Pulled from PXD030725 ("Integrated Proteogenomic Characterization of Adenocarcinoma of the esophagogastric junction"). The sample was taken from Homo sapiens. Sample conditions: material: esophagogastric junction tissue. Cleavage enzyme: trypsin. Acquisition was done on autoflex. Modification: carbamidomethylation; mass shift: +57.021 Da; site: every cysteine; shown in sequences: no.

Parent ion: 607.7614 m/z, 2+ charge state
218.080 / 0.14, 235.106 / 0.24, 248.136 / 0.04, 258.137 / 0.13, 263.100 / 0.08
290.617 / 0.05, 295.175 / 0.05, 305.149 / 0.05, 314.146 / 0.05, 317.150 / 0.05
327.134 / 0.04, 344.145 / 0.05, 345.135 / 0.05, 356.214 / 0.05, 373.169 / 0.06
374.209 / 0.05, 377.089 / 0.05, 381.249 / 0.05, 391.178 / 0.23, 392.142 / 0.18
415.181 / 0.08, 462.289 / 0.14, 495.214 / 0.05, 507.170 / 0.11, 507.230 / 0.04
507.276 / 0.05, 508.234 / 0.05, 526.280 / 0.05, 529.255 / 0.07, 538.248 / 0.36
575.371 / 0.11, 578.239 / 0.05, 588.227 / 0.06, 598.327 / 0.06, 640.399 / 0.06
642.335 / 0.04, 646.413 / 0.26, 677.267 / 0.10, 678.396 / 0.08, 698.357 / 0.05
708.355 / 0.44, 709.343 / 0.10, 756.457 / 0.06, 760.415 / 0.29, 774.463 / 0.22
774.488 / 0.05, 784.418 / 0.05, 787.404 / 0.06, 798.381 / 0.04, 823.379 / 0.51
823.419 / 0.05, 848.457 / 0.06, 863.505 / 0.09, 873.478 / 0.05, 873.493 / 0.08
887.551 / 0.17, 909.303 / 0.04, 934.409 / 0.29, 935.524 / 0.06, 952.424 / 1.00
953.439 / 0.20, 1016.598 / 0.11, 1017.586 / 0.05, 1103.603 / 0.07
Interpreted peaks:
m/z 391.178: y3 +DEK
m/z 538.248: y4 +F
m/z 305.149: y5 2+ +A
m/z 708.355: y6 +V
m/z 823.379: y7 +D
m/z 952.424: y8 +E
m/z 263.100: b2 +N(deam)F
m/z 392.142: b3 +E
m/z 507.170: b4 +D
m/z 677.267: b6 +VA
m/z 373.169: y3-H2O
m/z 934.409: y8-H2O
m/z 588.227: b5-H2O
m/z 235.106: a2
m/z 344.145: int EDV
m/z 415.181: int EDVA
Putative peptide: N(deam)FEDVAFDEK, high, 98%
Mods: deamidation on N1 | Chemical formula: C54H75N11O21 | Intensity explained: 50% | Backbone bonds with an ion: 6 of 9 | Protein: Protein disulfide-isomerase (P4HB, P07237) | Observed mass: 1213.508 Da